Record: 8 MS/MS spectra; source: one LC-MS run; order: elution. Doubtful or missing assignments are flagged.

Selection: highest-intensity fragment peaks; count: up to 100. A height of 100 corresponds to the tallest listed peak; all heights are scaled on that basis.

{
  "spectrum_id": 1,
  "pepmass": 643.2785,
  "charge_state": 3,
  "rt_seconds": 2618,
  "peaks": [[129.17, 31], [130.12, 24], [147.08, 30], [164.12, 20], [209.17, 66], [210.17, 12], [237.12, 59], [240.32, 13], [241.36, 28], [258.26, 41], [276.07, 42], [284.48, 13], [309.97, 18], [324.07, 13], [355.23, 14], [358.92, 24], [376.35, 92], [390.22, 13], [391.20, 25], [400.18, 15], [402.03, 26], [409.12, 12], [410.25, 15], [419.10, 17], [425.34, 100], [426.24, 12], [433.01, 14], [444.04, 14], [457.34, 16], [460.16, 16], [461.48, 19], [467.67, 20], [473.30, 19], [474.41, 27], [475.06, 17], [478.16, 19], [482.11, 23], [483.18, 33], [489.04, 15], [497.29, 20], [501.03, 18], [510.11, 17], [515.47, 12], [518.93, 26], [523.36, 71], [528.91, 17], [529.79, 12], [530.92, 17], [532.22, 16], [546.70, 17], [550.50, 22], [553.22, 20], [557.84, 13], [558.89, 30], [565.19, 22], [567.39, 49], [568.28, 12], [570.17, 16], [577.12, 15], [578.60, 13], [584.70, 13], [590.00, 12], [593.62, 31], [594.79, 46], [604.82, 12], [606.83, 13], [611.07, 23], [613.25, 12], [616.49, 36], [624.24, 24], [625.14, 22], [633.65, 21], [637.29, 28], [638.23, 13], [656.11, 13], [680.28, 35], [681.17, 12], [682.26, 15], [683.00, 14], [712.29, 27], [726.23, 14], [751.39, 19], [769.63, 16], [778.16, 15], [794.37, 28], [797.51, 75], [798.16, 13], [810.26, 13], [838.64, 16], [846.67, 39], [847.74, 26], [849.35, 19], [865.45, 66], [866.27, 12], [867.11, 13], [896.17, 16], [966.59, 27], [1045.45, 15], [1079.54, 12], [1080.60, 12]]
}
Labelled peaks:
147.08	y1+
276.07	y2+
391.20	y3+
478.16	y4+
565.19	y5+
680.28	y6+
794.37	y7+
865.45	y8+
1079.54	y10+
846.67	y15++
896.17	y16++
237.12	b2+
849.35	b7+
425.34	b7++
682.26	b12++
769.63	b14++
594.79	b16+++
129.17	y1-H2O+
797.51	y15-H3PO4++
751.39	b7-H3PO4+
376.35	b7-H3PO4++
523.36	b9-H2O++
209.17	a2+
324.07	b3+ or b5++
433.01	b8-H3PO4++ or y8++
558.89	b10-H2O++ or y15-H2O+++
681.17	y6+ isotope
866.27	y8+ isotope
Proposed sequence: HVSRS[+79.9663]SDITANDSSDEK (tentative) or HVSRSS[+79.9663]DITANDSSDEK (doubtful) or HVS[+79.9663]RSSDITANDSSDEK (doubtful)
Protein match: Serine/threonine-protein kinase SKY1 (SKY1, Q03656)
Protein's organism: Saccharomyces cerevisiae
Precursor neutral mass: 1926.814 Da

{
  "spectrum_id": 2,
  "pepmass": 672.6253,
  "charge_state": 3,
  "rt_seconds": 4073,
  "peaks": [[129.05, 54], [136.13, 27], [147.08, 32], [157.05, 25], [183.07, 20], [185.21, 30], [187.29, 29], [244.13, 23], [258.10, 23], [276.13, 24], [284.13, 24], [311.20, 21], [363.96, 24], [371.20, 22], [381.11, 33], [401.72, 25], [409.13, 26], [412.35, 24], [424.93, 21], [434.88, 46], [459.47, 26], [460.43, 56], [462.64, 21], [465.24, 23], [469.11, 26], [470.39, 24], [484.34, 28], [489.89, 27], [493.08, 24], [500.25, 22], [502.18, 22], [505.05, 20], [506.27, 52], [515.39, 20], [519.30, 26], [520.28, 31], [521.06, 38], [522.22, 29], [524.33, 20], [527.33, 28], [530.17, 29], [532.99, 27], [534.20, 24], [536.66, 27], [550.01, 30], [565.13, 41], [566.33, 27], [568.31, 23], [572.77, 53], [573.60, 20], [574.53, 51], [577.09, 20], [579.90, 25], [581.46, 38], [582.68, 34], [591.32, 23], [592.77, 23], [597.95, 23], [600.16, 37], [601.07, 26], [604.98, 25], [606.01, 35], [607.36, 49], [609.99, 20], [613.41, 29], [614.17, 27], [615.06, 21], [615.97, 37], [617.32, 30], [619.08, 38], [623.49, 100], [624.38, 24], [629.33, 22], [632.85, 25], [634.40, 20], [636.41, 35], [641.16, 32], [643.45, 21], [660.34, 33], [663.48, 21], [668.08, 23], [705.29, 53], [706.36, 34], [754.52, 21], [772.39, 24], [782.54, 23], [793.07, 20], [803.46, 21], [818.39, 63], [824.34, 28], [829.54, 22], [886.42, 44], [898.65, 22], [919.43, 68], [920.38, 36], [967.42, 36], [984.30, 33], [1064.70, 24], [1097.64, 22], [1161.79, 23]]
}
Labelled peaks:
147.08	y1+
276.13	y2+
506.27	y4+
634.40	y5+
705.29	y6+
818.39	y7+
919.43	y8+
460.43	y8++
244.13	b2+
984.30	b8+
600.16	b10++
129.05	y1-H2O+
258.10	y2-H2O+
772.39	b7-H3PO4+
500.25	b9-H3PO4++
607.36	b11-H3PO4++
920.38	y8+ isotope
Proposed sequence: KDTDS[+79.9663]ENNITIAQDDEK (tentative) or KDT[+79.9663]DSENNITIAQDDEK (doubtful)
Protein match: Uridine permease (FUI1, P38196)
Protein's organism: Saccharomyces cerevisiae
Precursor neutral mass: 2014.854 Da

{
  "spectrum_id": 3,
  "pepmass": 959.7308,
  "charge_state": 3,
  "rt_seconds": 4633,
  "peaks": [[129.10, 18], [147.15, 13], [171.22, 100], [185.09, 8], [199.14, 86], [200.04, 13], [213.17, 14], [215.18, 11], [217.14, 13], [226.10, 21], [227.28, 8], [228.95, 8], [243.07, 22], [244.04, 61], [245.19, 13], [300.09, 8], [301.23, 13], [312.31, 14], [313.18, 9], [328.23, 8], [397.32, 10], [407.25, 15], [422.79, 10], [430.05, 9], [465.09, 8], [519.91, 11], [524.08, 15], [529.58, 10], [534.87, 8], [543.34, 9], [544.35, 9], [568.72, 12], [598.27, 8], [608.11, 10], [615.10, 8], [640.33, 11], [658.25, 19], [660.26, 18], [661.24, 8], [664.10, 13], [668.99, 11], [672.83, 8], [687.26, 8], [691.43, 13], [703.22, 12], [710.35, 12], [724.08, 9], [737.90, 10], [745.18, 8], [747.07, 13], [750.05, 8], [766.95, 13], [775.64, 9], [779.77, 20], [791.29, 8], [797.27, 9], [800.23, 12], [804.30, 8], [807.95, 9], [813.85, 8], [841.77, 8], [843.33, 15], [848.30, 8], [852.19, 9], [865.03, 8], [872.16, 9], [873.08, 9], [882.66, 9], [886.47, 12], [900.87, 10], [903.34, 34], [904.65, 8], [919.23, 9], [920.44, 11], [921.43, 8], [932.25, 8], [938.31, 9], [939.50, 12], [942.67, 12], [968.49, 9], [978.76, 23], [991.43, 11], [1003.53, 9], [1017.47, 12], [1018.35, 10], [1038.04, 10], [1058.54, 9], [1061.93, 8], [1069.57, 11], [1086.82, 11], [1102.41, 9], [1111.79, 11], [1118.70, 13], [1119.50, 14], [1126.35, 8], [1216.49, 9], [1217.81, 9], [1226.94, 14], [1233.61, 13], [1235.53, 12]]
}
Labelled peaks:
147.15	y1+
244.04	y2+
407.25	y3+
544.35	y4+
658.25	y5+
745.18	y6+
903.34	y8+
1017.47	y9+
1233.61	y11+
920.44	y16++
199.14	b2+
312.31	b3+
129.10	y1-H2O+
640.33	y5-H2O+
1126.35	y20-H3PO4++
750.05	b13-H2O++
813.85	b14-H2O++
171.22	a2+
Proposed sequence: VVIESNNS[+79.9663]DDESM[+15.9949]QDTNGTSNHYPK (tentative) or VVIES[+79.9663]NNSDDESM[+15.9949]QDTNGTSNHYPK (doubtful) or VVIESNNSDDES[+79.9663]M[+15.9949]QDTNGTSNHYPK (doubtful)
Protein match: Tyrosine-protein phosphatase CDC14 (CDC14, Q00684)
Protein's organism: Saccharomyces cerevisiae
Precursor neutral mass: 2876.171 Da

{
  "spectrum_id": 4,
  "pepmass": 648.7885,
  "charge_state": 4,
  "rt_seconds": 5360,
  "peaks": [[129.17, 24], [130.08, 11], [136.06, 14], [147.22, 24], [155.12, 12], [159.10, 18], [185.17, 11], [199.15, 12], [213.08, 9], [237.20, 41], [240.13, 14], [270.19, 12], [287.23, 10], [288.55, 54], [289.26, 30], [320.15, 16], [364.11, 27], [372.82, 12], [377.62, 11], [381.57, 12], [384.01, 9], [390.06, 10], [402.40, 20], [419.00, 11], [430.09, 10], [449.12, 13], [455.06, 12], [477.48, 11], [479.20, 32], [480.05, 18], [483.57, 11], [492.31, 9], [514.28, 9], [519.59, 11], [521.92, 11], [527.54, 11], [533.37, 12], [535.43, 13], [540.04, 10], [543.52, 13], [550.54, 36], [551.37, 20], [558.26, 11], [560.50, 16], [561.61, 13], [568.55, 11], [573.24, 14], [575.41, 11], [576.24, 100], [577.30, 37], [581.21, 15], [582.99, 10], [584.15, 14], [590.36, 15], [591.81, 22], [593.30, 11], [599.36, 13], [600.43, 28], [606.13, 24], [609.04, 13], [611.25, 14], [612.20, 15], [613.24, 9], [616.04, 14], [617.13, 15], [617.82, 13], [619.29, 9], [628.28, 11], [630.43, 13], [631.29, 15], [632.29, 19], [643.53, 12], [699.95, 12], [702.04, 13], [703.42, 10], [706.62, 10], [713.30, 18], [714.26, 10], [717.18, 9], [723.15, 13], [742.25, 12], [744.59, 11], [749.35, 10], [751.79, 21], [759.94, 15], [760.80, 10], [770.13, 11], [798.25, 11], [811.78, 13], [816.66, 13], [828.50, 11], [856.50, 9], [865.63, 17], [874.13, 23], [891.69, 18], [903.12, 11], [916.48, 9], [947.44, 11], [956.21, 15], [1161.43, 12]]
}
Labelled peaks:
147.22	y1+
364.11	y3+
479.20	y4+
576.24	y5+
288.55	y5++
1161.43	y11+
581.21	y11++
891.69	y17++
956.21	y18++
751.79	b13++
865.63	b15++
713.30	b6-H3PO4+
759.94	b14-H3PO4++
874.13	b16-H3PO4++
136.06	imm(Y)
577.30	y5+ isotope
714.26	b6-H3PO4+ isotope
Proposed sequence: T[+79.9663]YSLHEPTDAVHANIDTAPDGC[+57.0215]K (tentative) or TYS[+79.9663]LHEPTDAVHANIDTAPDGC[+57.0215]K (doubtful) or TYSLHEPT[+79.9663]DAVHANIDTAPDGC[+57.0215]K (doubtful)
Protein match: Major facilitator superfamily domain-containing protein YCR023C (YCR023C, P25351)
Protein's organism: Saccharomyces cerevisiae
Precursor neutral mass: 2591.125 Da

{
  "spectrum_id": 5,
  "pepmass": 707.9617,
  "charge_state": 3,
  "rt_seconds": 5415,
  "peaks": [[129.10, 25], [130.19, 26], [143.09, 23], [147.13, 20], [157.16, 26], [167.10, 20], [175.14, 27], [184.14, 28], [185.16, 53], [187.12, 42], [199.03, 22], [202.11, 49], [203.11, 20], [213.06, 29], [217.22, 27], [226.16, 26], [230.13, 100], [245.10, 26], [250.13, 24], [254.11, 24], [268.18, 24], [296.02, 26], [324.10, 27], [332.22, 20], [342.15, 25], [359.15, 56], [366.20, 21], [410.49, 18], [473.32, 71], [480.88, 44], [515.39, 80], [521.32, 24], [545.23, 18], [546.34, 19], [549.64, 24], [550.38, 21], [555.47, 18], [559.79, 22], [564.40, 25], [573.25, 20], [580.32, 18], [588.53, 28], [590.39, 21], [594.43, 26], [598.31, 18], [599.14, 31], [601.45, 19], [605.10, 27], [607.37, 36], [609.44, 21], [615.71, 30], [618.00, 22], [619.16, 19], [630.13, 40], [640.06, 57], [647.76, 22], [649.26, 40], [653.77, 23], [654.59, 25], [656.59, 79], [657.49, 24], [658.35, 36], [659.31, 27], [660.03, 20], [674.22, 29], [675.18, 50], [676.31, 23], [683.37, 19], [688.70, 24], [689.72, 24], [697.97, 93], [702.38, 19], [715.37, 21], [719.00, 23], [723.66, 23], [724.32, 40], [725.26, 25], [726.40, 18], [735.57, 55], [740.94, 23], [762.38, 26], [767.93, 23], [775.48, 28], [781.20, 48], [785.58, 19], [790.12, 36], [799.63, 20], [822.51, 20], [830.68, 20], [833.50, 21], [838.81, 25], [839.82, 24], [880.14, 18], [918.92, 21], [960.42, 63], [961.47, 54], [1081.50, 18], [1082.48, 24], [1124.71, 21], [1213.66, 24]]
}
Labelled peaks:
175.14	y1+
473.32	y4+
735.57	y6+
960.42	y8+
480.88	y8++
564.40	y9++
656.59	y11++
838.81	y14++
230.13	b2+
359.15	b3+
767.93	b13++
157.16	y1-H2O+
515.39	y9-H3PO4++
1213.66	y11-H3PO4+
697.97	y12-H3PO4++
213.06	b2-NH3+
342.15	b3-NH3+
719.00	b13-H3PO4++
202.11	a2+
607.37	y11-H3PO4++ or y10++
630.13	b11++ or b6+
790.12	y14-H3PO4++ or y13++
675.18	prec-H3PO4+++
Proposed sequence: NDESPST[+79.9663]PSS[+79.9663]PKFDQGLR (leaning) or NDESPS[+79.9663]TPSS[+79.9663]PKFDQGLR (doubtful) or NDESPSTPS[+79.9663]S[+79.9663]PKFDQGLR (doubtful)
Protein match: Protein SKG3 (SKG3, Q06315)
Protein's organism: Saccharomyces cerevisiae
Precursor neutral mass: 2120.863 Da

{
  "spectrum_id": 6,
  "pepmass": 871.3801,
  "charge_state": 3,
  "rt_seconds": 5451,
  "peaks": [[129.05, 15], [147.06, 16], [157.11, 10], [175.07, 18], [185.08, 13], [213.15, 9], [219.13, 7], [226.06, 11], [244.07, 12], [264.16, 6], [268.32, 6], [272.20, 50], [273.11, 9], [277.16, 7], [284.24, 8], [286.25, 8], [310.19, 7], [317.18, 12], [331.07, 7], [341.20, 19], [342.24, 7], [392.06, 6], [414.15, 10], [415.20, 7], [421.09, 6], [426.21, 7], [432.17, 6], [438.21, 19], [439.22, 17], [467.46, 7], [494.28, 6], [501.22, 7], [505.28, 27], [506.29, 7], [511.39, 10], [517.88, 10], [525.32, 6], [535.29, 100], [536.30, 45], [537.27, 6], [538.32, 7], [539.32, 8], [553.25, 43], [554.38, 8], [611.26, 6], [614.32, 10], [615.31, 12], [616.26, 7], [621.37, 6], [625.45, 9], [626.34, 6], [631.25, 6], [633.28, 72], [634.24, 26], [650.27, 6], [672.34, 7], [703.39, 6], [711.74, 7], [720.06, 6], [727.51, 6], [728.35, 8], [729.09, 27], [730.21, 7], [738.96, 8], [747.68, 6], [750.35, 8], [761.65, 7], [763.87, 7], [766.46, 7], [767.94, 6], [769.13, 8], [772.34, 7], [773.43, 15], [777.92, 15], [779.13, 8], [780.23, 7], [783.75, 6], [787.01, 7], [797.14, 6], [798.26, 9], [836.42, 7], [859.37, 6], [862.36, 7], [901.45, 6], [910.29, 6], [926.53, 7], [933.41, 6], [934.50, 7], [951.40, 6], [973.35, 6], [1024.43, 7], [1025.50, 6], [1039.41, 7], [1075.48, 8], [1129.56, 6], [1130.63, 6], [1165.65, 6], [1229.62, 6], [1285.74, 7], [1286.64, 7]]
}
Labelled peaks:
272.20	y2+
439.22	y3+
633.28	y5+
317.18	y5++
1024.43	y8+
1075.48	b11+
1285.74	b13+
341.20	y3-H3PO4+
438.21	y4-H3PO4+
535.29	y5-H3PO4+
926.53	y8-H3PO4+
1229.62	y11-H3PO4+
763.87	y14-H3PO4++
244.07	b3-H2O+
432.17	b5-H2O+
750.35	b15-H2O++
147.06	a2+
157.11	b2-H2O+ or y1-H2O+
175.07	b2+ or y1+
615.31	y5-H2O+ or y11-H3PO4++
634.24	y5+ isotope
Proposed sequence: SSSSTSLNSHSPLMTAM[+15.9949]EDPPS[+79.9663]PR (fairly confident) or SSSSTSLNSHSPLM[+15.9949]TAMEDPPS[+79.9663]PR (doubtful)
Modifications: oxidation on M17 and phosphorylation on S22
Chemical formula: C102H167N30O44PS2
Protein match: Protein SDS24 (SDS24, P38314)
Protein's organism: Saccharomyces cerevisiae
Precursor neutral mass: 2611.118 Da
Order not fixed by the main ion series: S1-S11, P12-L13, M14-A16, M17-D19, P23-R24

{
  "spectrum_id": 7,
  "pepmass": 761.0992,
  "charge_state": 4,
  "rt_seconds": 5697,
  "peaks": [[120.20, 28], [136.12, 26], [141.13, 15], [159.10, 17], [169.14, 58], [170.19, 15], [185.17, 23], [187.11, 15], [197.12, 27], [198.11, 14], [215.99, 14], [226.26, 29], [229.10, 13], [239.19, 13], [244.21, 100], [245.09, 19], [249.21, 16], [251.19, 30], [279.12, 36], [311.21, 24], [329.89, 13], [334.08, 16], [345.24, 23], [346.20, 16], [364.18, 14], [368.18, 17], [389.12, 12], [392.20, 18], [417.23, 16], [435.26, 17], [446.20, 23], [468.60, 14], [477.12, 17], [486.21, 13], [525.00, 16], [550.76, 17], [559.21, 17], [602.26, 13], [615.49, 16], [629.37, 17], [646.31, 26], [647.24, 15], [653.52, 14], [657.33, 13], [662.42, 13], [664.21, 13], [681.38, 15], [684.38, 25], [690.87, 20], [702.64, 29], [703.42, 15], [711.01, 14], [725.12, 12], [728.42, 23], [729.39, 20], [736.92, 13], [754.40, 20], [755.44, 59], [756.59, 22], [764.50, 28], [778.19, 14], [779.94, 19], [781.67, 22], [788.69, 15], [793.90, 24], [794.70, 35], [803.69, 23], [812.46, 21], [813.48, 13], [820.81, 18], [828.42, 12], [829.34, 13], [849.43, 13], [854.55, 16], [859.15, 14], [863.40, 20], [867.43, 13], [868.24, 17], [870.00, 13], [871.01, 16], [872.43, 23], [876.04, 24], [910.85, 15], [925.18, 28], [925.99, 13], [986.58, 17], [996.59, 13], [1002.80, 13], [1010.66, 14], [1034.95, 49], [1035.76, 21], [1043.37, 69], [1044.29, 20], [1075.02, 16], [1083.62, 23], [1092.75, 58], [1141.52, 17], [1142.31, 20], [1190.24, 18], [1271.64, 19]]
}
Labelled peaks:
244.21	y2+
345.24	y3+
446.20	y4+
559.21	y5+
755.44	y7+
803.69	y14++
925.18	y16++
1034.95	y18++
1190.24	y21++
187.11	b2+
334.08	b3+
435.26	b4+
1043.37	y19-H3PO4++
169.14	b2-H2O+
159.10	a2+
736.92	prec-H3PO4++++
120.20	imm(F)
136.12	imm(Y)
756.59	y7+ isotope
Proposed sequence: ADFTNNPVNGYNESDHGRMS[+79.9663]PVLTTPK (fairly confident) or ADFTNNPVNGYNES[+79.9663]DHGRMSPVLTTPK (doubtful)
Modifications: phosphorylation on S20
Chemical formula: C126H194N37O47PS
Protein match: DBF2 kinase activator protein MOB1 (MOB1, P40484)
Protein's organism: Saccharomyces cerevisiae
Precursor neutral mass: 3040.368 Da
Order not fixed by the main ion series: A1-D2, P7-N9, G10-Y11, N12-E13, S14-S20, P21-V22, P26-K27

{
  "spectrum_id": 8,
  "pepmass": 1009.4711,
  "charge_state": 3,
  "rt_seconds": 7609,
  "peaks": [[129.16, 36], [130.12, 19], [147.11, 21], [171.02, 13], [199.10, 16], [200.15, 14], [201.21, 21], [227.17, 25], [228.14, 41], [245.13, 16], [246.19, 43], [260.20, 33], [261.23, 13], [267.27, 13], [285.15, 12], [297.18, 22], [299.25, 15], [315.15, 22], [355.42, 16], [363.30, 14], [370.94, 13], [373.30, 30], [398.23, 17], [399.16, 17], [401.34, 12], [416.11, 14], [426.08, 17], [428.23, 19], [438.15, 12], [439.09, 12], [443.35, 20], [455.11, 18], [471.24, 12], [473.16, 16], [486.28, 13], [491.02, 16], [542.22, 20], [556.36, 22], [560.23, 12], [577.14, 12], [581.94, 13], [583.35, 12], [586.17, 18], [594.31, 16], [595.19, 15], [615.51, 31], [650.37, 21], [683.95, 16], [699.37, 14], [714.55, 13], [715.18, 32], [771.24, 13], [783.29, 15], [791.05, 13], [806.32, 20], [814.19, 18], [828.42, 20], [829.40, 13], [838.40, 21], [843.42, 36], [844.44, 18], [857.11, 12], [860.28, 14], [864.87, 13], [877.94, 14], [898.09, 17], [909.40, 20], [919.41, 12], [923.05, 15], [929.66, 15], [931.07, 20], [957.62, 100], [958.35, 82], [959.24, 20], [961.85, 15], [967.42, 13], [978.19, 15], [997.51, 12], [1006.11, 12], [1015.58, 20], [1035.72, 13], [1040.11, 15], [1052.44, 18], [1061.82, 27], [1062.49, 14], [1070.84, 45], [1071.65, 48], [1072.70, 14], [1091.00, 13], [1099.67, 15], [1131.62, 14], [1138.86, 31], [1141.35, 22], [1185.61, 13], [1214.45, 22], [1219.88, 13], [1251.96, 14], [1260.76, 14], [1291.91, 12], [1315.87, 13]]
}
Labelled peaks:
147.11	y1+
260.20	y2+
373.30	y3+
486.28	y4+
615.51	y5+
843.42	y7+
1071.65	y9+
957.62	y18++
1070.84	y20++
246.19	b3+
129.16	y1-H2O+
228.14	b3-H2O+
315.15	b4-H2O+
560.23	b7-H2O+
844.44	y7+ isotope
1072.70	y9+ isotope
Proposed sequence: SGTSTGSAGT[+79.9663]PEPGSGEKGDDIDLDELLLK (tentative) or SGTSTGS[+79.9663]AGTPEPGSGEKGDDIDLDELLLK (doubtful) or SGTST[+79.9663]GSAGTPEPGSGEKGDDIDLDELLLK (doubtful) or SGTS[+79.9663]TGSAGTPEPGSGEKGDDIDLDELLLK (doubtful)
Protein match: ISWI chromatin-remodeling complex ATPase ISW1 (ISW1, P38144)
Protein's organism: Saccharomyces cerevisiae
Precursor neutral mass: 3025.391 Da

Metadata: Organism of origin: Saccharomyces cerevisiae. The peptides result from digestion with trypsin. Recorded on Orbitrap Fusion Lumos. Fragment tolerance: 0.5 m/z.